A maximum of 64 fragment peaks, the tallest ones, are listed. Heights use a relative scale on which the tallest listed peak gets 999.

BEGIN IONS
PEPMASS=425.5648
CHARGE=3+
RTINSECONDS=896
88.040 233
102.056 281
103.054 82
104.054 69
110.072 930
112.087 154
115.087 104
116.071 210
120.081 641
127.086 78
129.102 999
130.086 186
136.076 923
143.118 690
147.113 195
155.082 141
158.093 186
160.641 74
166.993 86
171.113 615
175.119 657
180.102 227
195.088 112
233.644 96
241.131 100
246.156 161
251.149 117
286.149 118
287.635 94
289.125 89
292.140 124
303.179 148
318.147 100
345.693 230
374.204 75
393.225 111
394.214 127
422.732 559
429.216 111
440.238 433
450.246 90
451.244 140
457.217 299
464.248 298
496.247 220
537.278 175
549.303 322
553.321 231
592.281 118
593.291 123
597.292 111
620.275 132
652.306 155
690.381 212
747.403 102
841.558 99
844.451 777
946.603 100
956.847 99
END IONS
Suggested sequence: IGIM(ox)PGHIHQR - secure
Mods: oxidation on M4
Explained intensity: 51%
Bonds covered: 9 of 10
Precursor neutral mass: 1273.673 Da
Fragment ions:
104.054  immonium M
110.072  immonium H
112.087  immonium R-17
127.086  internal-PG-28
143.118  a2
155.082  internal-PG
158.093  y1-17
171.113  b2
175.119  y1
195.088  internal-GH
251.149  internal-HI
286.149  y2-17
292.140  internal-PGH
303.179  y2
318.147  internal-GIM(ox)
345.693  y5^2
374.204  y6^2
422.732  y7^2
440.238  y3
464.248  y8-64^2
496.247  y8^2
553.321  y4
690.381  y5
747.403  y6
844.451  y7

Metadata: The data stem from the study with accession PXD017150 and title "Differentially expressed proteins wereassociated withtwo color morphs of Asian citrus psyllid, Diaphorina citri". Sample source (organism): Diaphorina citri. The study compares protein profiles of blue and non-blue (gray and yellow) color morphs of the Asian citrus psyllid, which differ in flight capacity and in how efficiently they transmit the Huanglongbing-associated bacterium. It also asks how infection with that bacterium changes the abundance of immunity-related proteins in each morph. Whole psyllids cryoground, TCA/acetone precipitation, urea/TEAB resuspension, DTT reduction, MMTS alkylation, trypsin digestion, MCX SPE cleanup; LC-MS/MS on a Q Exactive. Digestion protease: trypsin. These spectra were measured on Q Exactive.